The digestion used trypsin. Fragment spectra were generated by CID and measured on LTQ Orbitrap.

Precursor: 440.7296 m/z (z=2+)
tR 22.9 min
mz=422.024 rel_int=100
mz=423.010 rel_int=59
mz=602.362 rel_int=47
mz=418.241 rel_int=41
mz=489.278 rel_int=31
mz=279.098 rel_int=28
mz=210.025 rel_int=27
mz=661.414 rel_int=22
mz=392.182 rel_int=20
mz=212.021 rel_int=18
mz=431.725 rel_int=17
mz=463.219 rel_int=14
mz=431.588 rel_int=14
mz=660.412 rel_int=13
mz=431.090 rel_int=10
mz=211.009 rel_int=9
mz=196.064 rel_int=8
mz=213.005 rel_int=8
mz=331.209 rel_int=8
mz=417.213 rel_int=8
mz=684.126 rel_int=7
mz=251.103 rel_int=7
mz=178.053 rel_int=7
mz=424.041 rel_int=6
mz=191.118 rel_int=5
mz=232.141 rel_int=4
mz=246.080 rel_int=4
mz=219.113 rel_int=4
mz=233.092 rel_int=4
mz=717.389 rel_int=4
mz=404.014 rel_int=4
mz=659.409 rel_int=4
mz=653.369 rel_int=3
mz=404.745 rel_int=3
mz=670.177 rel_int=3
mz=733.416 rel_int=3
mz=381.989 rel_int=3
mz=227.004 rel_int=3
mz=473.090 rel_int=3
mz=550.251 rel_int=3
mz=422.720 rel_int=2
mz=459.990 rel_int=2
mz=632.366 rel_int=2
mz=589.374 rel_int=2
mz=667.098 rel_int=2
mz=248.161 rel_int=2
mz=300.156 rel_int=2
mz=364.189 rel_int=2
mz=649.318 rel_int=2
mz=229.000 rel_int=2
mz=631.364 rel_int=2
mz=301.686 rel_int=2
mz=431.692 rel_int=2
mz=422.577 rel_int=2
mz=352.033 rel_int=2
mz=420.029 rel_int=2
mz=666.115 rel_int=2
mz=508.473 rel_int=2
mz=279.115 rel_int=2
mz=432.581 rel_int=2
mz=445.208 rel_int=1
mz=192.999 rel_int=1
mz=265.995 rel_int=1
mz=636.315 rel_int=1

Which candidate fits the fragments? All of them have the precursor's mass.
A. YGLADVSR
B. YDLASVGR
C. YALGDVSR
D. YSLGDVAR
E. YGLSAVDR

Candidate B, YDLASVGR.

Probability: 0.99
Explained peaks:
mz,ion
232.141,y2+
251.103,a2+
279.098,b2+
300.156,int(DLA)
301.686,y6++
331.209,y3+
364.189,a3+
392.182,b3+
418.241,y4+
431.725,precursor-H2O++
445.208,b4-H2O+
463.219,b4+
489.278,y5+
550.251,b5+
602.362,y6+
649.318,b6+
717.389,y7+